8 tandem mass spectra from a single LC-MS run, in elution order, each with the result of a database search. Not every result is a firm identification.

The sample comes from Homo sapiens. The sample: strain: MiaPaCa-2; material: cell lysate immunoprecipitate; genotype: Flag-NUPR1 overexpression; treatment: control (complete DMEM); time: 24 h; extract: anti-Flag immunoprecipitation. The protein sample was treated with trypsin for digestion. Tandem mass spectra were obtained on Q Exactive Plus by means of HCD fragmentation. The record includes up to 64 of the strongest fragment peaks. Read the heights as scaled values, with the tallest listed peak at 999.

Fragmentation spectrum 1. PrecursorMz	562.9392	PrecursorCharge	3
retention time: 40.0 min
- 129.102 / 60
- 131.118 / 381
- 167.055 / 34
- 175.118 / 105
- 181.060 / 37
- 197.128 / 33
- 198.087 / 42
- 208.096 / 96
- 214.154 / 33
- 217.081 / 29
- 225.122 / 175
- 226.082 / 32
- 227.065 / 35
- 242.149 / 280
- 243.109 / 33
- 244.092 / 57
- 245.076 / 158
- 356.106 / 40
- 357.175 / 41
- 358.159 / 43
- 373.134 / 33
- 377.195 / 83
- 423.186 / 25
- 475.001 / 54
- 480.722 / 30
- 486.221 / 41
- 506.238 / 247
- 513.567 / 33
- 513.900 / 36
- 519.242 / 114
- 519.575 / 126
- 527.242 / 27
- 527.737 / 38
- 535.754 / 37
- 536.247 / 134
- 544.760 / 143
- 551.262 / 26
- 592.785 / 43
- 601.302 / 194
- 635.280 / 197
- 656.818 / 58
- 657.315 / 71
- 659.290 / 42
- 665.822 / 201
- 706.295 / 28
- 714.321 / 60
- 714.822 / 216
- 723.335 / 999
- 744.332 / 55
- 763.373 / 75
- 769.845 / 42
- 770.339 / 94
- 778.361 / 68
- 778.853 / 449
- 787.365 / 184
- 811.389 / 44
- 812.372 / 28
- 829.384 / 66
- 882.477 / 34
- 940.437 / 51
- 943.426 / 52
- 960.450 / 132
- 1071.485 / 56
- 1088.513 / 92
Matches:
#1 LQDQ(+0.98)KHDM(+15.99)EREIK (possible, 55%)
Fragment annotation:
- 129.102 / 60 = y1-H2O
- 131.118 / 381 = unknown
- 167.055 / 34 = unknown
- 175.118 / 105 = unknown
- 181.060 / 37 = unknown
- 197.128 / 33 = unknown
- 198.087 / 42 = unknown
- 208.096 / 96 = unknown
- 214.154 / 33 = a2
- 217.081 / 29 = int. DQ(+0.98)-CO
- 225.122 / 175 = b2-NH3
- 226.082 / 32 = unknown
- 227.065 / 35 = unknown
- 242.149 / 280 = b2
- 243.109 / 33 = unknown
- 244.092 / 57 = int. QD
- 245.076 / 158 = int. DQ(+0.98)
- 356.106 / 40 = unknown
- 357.175 / 41 = b3
- 358.159 / 43 = unknown
- 373.134 / 33 = int. QDQ(+0.98)
- 377.195 / 83 = unknown
- 423.186 / 25 = unknown
- 475.001 / 54 = unknown
- 480.722 / 30 = unknown
- 486.221 / 41 = b4
- 506.238 / 247 = unknown
- 513.567 / 33 = unknown
- 513.900 / 36 = unknown
- 519.242 / 114 = unknown
- 519.575 / 126 = unknown
- 527.242 / 27 = unknown
- 527.737 / 38 = unknown
- 535.754 / 37 = unknown
- 536.247 / 134 = unknown
- 544.760 / 143 = unknown
- 551.262 / 26 = unknown
- 592.785 / 43 = y9-NH3^2
- 601.302 / 194 = y9^2
- 635.280 / 197 = unknown
- 656.818 / 58 = y10-H2O^2
- 657.315 / 71 = y10-NH3^2
- 659.290 / 42 = unknown
- 665.822 / 201 = y10^2
- 706.295 / 28 = unknown
- 714.321 / 60 = unknown
- 714.822 / 216 = y11-NH3^2
- 723.335 / 999 = y11^2
- 744.332 / 55 = unknown
- 763.373 / 75 = unknown
- 769.845 / 42 = unknown
- 770.339 / 94 = unknown
- 778.361 / 68 = y12-H2O^2
- 778.853 / 449 = y12-NH3^2
- 787.365 / 184 = y12^2
- 811.389 / 44 = unknown
- 812.372 / 28 = unknown
- 829.384 / 66 = unknown
- 882.477 / 34 = unknown
- 940.437 / 51 = unknown
- 943.426 / 52 = unknown
- 960.450 / 132 = unknown
- 1071.485 / 56 = unknown
- 1088.513 / 92 = unknown

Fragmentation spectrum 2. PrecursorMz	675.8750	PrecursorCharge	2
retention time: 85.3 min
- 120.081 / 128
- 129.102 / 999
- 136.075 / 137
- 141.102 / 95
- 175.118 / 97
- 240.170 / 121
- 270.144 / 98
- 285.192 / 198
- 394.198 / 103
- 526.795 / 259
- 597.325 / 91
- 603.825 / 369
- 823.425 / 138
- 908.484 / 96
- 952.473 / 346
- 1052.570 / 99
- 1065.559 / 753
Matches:
#1 KRLEEFQLMR at M+1 (likely, 70%)
Fragment annotation:
- 120.081 / 128 = Imm-F
- 129.102 / 999 = unknown
- 136.075 / 137 = unknown
- 141.102 / 95 = unknown
- 175.118 / 97 = y1
- 240.170 / 121 = unknown
- 270.144 / 98 = unknown
- 285.192 / 198 = unknown
- 394.198 / 103 = unknown
- 526.795 / 259 = unknown
- 597.325 / 91 = unknown
- 603.825 / 369 = unknown
- 823.425 / 138 = y6
- 908.484 / 96 = unknown
- 952.473 / 346 = y7
- 1052.570 / 99 = unknown
- 1065.559 / 753 = y8

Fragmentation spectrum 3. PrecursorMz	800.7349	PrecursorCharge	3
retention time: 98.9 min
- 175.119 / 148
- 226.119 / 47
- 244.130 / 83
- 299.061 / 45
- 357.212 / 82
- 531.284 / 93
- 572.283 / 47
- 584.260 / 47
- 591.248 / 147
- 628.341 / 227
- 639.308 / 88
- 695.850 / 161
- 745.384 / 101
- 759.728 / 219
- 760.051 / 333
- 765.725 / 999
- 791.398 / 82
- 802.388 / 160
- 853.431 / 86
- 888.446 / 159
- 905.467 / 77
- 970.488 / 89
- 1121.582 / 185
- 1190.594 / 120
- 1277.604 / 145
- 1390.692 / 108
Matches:
#1 ILPRM(+15.99)HEDINEEWISDKTR at M+2 (possible, 55%)
Fragment annotation:
- 175.119 / 148 = y1
- 226.119 / 47 = unknown
- 244.130 / 83 = unknown
- 299.061 / 45 = unknown
- 357.212 / 82 = unknown
- 531.284 / 93 = unknown
- 572.283 / 47 = unknown
- 584.260 / 47 = unknown
- 591.248 / 147 = unknown
- 628.341 / 227 = unknown
- 639.308 / 88 = y10^2
- 695.850 / 161 = y11^2
- 745.384 / 101 = unknown
- 759.728 / 219 = unknown
- 760.051 / 333 = unknown
- 765.725 / 999 = unknown
- 791.398 / 82 = unknown
- 802.388 / 160 = unknown
- 853.431 / 86 = unknown
- 888.446 / 159 = unknown
- 905.467 / 77 = unknown
- 970.488 / 89 = unknown
- 1121.582 / 185 = b9
- 1190.594 / 120 = unknown
- 1277.604 / 145 = y10
- 1390.692 / 108 = y11

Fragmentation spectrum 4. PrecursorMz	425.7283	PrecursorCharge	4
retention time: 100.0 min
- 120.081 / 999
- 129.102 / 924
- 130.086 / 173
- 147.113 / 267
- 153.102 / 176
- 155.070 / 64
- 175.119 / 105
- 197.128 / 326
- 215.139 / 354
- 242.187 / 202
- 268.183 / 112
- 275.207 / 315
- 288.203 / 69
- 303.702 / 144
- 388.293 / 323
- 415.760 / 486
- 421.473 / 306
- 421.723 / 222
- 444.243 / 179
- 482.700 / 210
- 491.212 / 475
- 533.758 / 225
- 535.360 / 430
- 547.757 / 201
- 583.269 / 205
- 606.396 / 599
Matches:
#1 KVESLQEEIAFLKK and a calcium ion in place of two protons (+37.947 Da), position not fixed by the fragments (probable, 90%)
Fragment annotation:
- 120.081 / 999 = Imm-F
- 129.102 / 924 = y1-H2O
- 130.086 / 173 = y1-NH3
- 147.113 / 267 = y1
- 153.102 / 176 = unknown
- 155.070 / 64 = unknown
- 175.119 / 105 = unknown
- 197.128 / 326 = unknown
- 215.139 / 354 = unknown
- 242.187 / 202 = int. LK
- 268.183 / 112 = y4^2
- 275.207 / 315 = y2
- 288.203 / 69 = unknown
- 303.702 / 144 = y5^2
- 388.293 / 323 = y3
- 415.760 / 486 = y7-H2O^2
- 421.473 / 306 = p-NH3^4
- 421.723 / 222 = p-NH3^4 13C
- 444.243 / 179 = b4
- 482.700 / 210 = b8-NH3^2
- 491.212 / 475 = b8^2
- 533.758 / 225 = unknown
- 535.360 / 430 = y4
- 547.757 / 201 = b9^2
- 583.269 / 205 = b10^2
- 606.396 / 599 = y5

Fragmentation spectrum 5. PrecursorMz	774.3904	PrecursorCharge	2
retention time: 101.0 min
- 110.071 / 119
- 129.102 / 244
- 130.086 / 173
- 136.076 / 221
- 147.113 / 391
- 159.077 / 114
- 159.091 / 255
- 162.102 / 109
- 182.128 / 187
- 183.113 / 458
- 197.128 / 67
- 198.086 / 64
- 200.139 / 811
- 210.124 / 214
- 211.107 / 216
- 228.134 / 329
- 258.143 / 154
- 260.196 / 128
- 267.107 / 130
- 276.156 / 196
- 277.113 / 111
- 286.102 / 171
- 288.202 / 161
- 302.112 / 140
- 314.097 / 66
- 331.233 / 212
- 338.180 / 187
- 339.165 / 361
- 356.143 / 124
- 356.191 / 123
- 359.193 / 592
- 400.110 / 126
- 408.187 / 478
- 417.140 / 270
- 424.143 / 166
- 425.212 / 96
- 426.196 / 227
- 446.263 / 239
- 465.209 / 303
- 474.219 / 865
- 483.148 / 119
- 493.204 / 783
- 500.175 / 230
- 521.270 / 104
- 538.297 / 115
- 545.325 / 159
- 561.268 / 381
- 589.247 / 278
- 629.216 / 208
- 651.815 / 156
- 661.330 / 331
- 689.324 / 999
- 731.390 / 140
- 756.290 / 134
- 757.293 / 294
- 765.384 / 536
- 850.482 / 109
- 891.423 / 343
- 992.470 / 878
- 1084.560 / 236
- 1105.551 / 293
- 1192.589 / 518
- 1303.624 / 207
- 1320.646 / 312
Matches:
#1 QVQSLTC(+57.02)E(+57.02)VDALK (probable, 90%)
Mods: carbamidomethylation on C7 and carbamidomethylation on E8; Bond coverage: 11 of 12; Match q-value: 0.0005
Fragment annotation:
- 110.071 / 119 = unknown
- 129.102 / 244 = y1-H2O
- 130.086 / 173 = y1-NH3
- 136.076 / 221 = unknown
- 147.113 / 391 = y1
- 159.077 / 114 = unknown
- 159.091 / 255 = unknown
- 162.102 / 109 = unknown
- 182.128 / 187 = unknown
- 183.113 / 458 = unknown
- 197.128 / 67 = unknown
- 198.086 / 64 = unknown
- 200.139 / 811 = a2
- 210.124 / 214 = b2-H2O
- 211.107 / 216 = b2-NH3
- 228.134 / 329 = b2
- 258.143 / 154 = unknown
- 260.196 / 128 = y2
- 267.107 / 130 = unknown
- 276.156 / 196 = unknown
- 277.113 / 111 = unknown
- 286.102 / 171 = unknown
- 288.202 / 161 = unknown
- 302.112 / 140 = unknown
- 314.097 / 66 = unknown
- 331.233 / 212 = y3
- 338.180 / 187 = b3-H2O
- 339.165 / 361 = b3-NH3
- 356.143 / 124 = unknown
- 356.191 / 123 = b3
- 359.193 / 592 = unknown
- 400.110 / 126 = unknown
- 408.187 / 478 = unknown
- 417.140 / 270 = unknown
- 424.143 / 166 = unknown
- 425.212 / 96 = b4-H2O
- 426.196 / 227 = b4-NH3
- 446.263 / 239 = y4
- 465.209 / 303 = unknown
- 474.219 / 865 = unknown
- 483.148 / 119 = unknown
- 493.204 / 783 = unknown
- 500.175 / 230 = unknown
- 521.270 / 104 = unknown
- 538.297 / 115 = b5-H2O
- 545.325 / 159 = y5
- 561.268 / 381 = unknown
- 589.247 / 278 = unknown
- 629.216 / 208 = unknown
- 651.815 / 156 = y11-H2O^2
- 661.330 / 331 = unknown
- 689.324 / 999 = unknown
- 731.390 / 140 = y6
- 756.290 / 134 = unknown
- 757.293 / 294 = unknown
- 765.384 / 536 = p-H2O^2
- 850.482 / 109 = unknown
- 891.423 / 343 = y7
- 992.470 / 878 = y8
- 1084.560 / 236 = unknown
- 1105.551 / 293 = y9
- 1192.589 / 518 = y10
- 1303.624 / 207 = y11-NH3
- 1320.646 / 312 = y11

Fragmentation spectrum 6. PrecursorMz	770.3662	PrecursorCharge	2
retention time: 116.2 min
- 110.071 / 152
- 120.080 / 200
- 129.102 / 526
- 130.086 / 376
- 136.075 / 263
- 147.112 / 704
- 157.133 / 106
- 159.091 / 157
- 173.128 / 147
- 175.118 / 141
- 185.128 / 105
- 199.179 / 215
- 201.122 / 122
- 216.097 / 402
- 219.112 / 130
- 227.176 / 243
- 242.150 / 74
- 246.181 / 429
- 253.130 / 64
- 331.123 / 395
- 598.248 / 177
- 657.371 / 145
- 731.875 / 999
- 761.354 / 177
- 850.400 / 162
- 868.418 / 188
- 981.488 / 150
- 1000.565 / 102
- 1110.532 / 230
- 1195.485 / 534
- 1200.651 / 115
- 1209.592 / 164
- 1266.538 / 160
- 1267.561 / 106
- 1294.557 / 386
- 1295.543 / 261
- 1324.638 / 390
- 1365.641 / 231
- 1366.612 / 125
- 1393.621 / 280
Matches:
#1 SQDVELWEGEVVK with a sodium ion in place of a proton (+21.982 Da); the site is not settled (probable, 90%)
Fragment annotation:
- 110.071 / 152 = unknown
- 120.080 / 200 = unknown
- 129.102 / 526 = y1-H2O
- 130.086 / 376 = y1-NH3
- 136.075 / 263 = unknown
- 147.112 / 704 = y1
- 157.133 / 106 = unknown
- 159.091 / 157 = Imm-W
- 173.128 / 147 = unknown
- 175.118 / 141 = unknown
- 185.128 / 105 = unknown
- 199.179 / 215 = unknown
- 201.122 / 122 = unknown
- 216.097 / 402 = b2
- 219.112 / 130 = unknown
- 227.176 / 243 = unknown
- 242.150 / 74 = unknown
- 246.181 / 429 = y2
- 253.130 / 64 = unknown
- 331.123 / 395 = b3
- 598.248 / 177 = unknown
- 657.371 / 145 = unknown
- 731.875 / 999 = unknown
- 761.354 / 177 = p-H2O^2
- 850.400 / 162 = y7-H2O
- 868.418 / 188 = y7
- 981.488 / 150 = y8
- 1000.565 / 102 = unknown
- 1110.532 / 230 = y9
- 1195.485 / 534 = b10
- 1200.651 / 115 = unknown
- 1209.592 / 164 = y10
- 1266.538 / 160 = unknown
- 1267.561 / 106 = unknown
- 1294.557 / 386 = b11
- 1295.543 / 261 = unknown
- 1324.638 / 390 = y11
- 1365.641 / 231 = unknown
- 1366.612 / 125 = unknown
- 1393.621 / 280 = b12

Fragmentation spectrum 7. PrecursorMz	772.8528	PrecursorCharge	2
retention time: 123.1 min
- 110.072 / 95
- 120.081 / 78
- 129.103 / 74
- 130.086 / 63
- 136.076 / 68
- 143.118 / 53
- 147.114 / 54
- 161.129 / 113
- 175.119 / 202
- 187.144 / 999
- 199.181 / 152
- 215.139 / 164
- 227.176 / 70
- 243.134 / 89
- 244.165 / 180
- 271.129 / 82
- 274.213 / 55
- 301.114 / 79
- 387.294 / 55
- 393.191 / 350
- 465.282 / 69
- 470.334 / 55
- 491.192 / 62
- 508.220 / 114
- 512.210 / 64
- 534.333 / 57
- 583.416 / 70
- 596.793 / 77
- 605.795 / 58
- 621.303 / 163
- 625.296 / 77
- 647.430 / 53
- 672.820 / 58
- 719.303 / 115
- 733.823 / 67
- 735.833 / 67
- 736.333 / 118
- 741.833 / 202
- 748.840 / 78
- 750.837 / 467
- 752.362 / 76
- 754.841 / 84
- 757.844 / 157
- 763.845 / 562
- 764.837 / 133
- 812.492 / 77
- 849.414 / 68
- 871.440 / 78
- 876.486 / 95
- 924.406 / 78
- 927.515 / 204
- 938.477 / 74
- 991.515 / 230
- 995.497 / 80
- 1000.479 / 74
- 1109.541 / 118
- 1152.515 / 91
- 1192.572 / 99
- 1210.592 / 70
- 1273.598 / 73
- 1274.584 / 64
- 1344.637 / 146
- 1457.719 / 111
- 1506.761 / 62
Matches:
#1 TVQSLEIDLDSMR and a potassium ion in place of a proton (+37.956 Da), position not fixed by the fragments (probable, 90%)
Fragment annotation:
- 110.072 / 95 = unknown
- 120.081 / 78 = unknown
- 129.103 / 74 = unknown
- 130.086 / 63 = unknown
- 136.076 / 68 = unknown
- 143.118 / 53 = unknown
- 147.114 / 54 = unknown
- 161.129 / 113 = unknown
- 175.119 / 202 = y1
- 187.144 / 999 = unknown
- 199.181 / 152 = unknown
- 215.139 / 164 = unknown
- 227.176 / 70 = unknown
- 243.134 / 89 = unknown
- 244.165 / 180 = unknown
- 271.129 / 82 = unknown
- 274.213 / 55 = unknown
- 301.114 / 79 = unknown
- 387.294 / 55 = unknown
- 393.191 / 350 = y3
- 465.282 / 69 = unknown
- 470.334 / 55 = unknown
- 491.192 / 62 = y4-NH3
- 508.220 / 114 = y4
- 512.210 / 64 = unknown
- 534.333 / 57 = unknown
- 583.416 / 70 = unknown
- 596.793 / 77 = unknown
- 605.795 / 58 = unknown
- 621.303 / 163 = y5
- 625.296 / 77 = unknown
- 647.430 / 53 = unknown
- 672.820 / 58 = unknown
- 719.303 / 115 = y6-NH3
- 733.823 / 67 = unknown
- 735.833 / 67 = unknown
- 736.333 / 118 = y6
- 741.833 / 202 = unknown
- 748.840 / 78 = unknown
- 750.837 / 467 = unknown
- 752.362 / 76 = unknown
- 754.841 / 84 = unknown
- 757.844 / 157 = unknown
- 763.845 / 562 = p-H2O^2
- 764.837 / 133 = unknown
- 812.492 / 77 = unknown
- 849.414 / 68 = y7
- 871.440 / 78 = unknown
- 876.486 / 95 = unknown
- 924.406 / 78 = b8
- 927.515 / 204 = unknown
- 938.477 / 74 = unknown
- 991.515 / 230 = unknown
- 995.497 / 80 = unknown
- 1000.479 / 74 = unknown
- 1109.541 / 118 = unknown
- 1152.515 / 91 = b10
- 1192.572 / 99 = unknown
- 1210.592 / 70 = unknown
- 1273.598 / 73 = unknown
- 1274.584 / 64 = unknown
- 1344.637 / 146 = unknown
- 1457.719 / 111 = unknown
- 1506.761 / 62 = unknown

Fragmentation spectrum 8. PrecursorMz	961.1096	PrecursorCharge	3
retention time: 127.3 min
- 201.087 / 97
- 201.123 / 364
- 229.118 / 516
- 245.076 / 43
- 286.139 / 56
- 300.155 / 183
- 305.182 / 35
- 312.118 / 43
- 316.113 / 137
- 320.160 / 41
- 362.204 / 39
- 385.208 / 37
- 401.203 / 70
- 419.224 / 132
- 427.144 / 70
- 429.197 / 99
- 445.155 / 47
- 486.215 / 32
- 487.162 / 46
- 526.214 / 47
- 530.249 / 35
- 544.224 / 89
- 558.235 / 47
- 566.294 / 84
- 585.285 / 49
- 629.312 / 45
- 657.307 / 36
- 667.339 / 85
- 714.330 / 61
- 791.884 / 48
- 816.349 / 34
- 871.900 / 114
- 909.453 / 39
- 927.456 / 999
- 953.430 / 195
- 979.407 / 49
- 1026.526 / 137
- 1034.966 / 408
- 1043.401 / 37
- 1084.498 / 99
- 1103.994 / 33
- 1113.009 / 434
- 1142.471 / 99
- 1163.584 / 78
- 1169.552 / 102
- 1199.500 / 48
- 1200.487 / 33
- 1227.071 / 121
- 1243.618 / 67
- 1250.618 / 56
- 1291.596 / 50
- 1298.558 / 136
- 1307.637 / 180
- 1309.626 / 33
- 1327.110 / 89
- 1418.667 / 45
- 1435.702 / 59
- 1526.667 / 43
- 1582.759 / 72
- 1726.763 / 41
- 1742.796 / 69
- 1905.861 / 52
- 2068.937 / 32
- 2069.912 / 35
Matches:
#1 VEAEDVGVYYC(+57.02)ANLQELPYTFGGGTK at M+1 (probable, 90%)
Mods: carbamidomethylation on C11; Bond coverage: 10 of 25
Fragment annotation:
- 201.087 / 97 = int. EA
- 201.123 / 364 = a2
- 229.118 / 516 = b2
- 245.076 / 43 = int. ED
- 286.139 / 56 = unknown
- 300.155 / 183 = b3
- 305.182 / 35 = y3
- 312.118 / 43 = unknown
- 316.113 / 137 = int. AED
- 320.160 / 41 = int. GVY
- 362.204 / 39 = y4
- 385.208 / 37 = unknown
- 401.203 / 70 = a4
- 419.224 / 132 = y5
- 427.144 / 70 = unknown
- 429.197 / 99 = b4
- 445.155 / 47 = int. EAED
- 486.215 / 32 = unknown
- 487.162 / 46 = int. YYC(+57.02)
- 526.214 / 47 = b5-H2O
- 530.249 / 35 = unknown
- 544.224 / 89 = b5
- 558.235 / 47 = unknown
- 566.294 / 84 = y6
- 585.285 / 49 = unknown
- 629.312 / 45 = unknown
- 657.307 / 36 = unknown
- 667.339 / 85 = y7
- 714.330 / 61 = unknown
- 791.884 / 48 = unknown
- 816.349 / 34 = unknown
- 871.900 / 114 = unknown
- 909.453 / 39 = y9-H2O
- 927.456 / 999 = y9
- 953.430 / 195 = unknown
- 979.407 / 49 = unknown
- 1026.526 / 137 = unknown
- 1034.966 / 408 = unknown
- 1043.401 / 37 = unknown
- 1084.498 / 99 = unknown
- 1103.994 / 33 = unknown
- 1113.009 / 434 = unknown
- 1142.471 / 99 = unknown
- 1163.584 / 78 = unknown
- 1169.552 / 102 = unknown
- 1199.500 / 48 = unknown
- 1200.487 / 33 = unknown
- 1227.071 / 121 = unknown
- 1243.618 / 67 = unknown
- 1250.618 / 56 = unknown
- 1291.596 / 50 = unknown
- 1298.558 / 136 = unknown
- 1307.637 / 180 = unknown
- 1309.626 / 33 = unknown
- 1327.110 / 89 = unknown
- 1418.667 / 45 = unknown
- 1435.702 / 59 = unknown
- 1526.667 / 43 = unknown
- 1582.759 / 72 = unknown
- 1726.763 / 41 = unknown
- 1742.796 / 69 = unknown
- 1905.861 / 52 = unknown
- 2068.937 / 32 = unknown
- 2069.912 / 35 = unknown